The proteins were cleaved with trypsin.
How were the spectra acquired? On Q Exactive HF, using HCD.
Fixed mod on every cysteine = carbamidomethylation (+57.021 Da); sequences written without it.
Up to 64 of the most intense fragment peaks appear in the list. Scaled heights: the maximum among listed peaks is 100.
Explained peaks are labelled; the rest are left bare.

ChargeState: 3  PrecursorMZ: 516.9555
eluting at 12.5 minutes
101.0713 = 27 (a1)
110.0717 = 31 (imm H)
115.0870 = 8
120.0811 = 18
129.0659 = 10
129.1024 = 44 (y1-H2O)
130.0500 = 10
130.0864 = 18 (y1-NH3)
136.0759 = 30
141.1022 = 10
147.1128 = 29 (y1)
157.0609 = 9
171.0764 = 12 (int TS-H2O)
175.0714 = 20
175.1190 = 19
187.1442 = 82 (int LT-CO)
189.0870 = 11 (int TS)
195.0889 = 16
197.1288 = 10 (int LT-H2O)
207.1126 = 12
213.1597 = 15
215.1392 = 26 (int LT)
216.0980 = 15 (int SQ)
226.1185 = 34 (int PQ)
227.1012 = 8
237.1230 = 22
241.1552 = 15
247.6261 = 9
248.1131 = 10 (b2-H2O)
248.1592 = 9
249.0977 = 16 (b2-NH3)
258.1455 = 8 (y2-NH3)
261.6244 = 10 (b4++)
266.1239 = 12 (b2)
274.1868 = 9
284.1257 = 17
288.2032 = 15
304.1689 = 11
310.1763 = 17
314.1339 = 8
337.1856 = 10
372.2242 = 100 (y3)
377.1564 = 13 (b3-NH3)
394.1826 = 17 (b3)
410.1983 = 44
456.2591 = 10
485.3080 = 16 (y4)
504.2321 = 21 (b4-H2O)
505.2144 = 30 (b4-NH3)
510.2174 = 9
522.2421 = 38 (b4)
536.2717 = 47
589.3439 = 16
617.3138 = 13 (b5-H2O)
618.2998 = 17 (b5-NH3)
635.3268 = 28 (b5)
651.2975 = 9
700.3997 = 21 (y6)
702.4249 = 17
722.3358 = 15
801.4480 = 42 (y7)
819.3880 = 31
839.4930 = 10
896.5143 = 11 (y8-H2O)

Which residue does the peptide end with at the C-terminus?
K, lysine.

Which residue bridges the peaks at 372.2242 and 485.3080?
gap=113.0838; residue=leucine or isoleucine (L/I); residue mass=113.0841

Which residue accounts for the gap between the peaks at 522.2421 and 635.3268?
Observed 113.0847, residue mass 113.0841, matched to leucine or isoleucine (L/I).

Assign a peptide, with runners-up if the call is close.
1) QHQQLLTSQLPQK [confident, 99%]

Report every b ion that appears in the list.
b2, b3, b4 and b5.

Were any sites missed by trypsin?
None were missed.

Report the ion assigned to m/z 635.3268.
m/z 635.3268 is assigned as b5, that is, the first 5 residues (QHQQL), charge 1+.

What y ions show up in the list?
y1, y3, y4, y6 and y7.